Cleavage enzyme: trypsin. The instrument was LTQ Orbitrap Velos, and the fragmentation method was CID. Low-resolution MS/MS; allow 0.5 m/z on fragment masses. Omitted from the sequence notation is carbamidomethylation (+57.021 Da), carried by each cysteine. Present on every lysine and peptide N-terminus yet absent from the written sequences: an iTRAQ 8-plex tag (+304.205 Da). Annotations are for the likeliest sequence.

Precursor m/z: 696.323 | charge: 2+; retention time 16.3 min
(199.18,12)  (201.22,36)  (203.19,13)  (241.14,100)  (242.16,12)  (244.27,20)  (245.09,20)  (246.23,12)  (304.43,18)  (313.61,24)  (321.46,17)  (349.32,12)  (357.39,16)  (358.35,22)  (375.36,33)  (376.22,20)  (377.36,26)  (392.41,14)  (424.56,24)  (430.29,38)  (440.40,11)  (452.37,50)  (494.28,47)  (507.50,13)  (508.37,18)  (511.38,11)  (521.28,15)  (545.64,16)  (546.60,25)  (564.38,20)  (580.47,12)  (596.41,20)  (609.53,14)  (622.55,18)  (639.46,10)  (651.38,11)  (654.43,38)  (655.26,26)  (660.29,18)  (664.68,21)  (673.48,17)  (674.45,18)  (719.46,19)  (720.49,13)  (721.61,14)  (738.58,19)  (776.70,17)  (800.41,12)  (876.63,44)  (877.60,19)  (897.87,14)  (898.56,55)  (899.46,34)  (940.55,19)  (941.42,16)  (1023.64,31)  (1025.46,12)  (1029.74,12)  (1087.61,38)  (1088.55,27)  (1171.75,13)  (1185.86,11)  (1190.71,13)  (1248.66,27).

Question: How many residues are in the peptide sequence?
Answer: It has 9 residues.

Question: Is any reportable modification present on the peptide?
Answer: Yes; oxidation on M9.

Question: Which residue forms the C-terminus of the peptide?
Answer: Methionine (M)

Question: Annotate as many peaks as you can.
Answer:
y4	494.28
y5 +D	609.53
y6 +E	738.58
y8 +SD	940.55
b1 +F	452.37
b3 +SD	654.43
b5 +ED	898.56
b2-H2O	521.28
a1	424.56
a2	511.38
b5 13C	899.46

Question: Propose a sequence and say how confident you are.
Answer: FSDEDATRM[Oxidation]
ID confidence: 90%
Also possible: -

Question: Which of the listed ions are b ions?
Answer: b1, b3 and b5.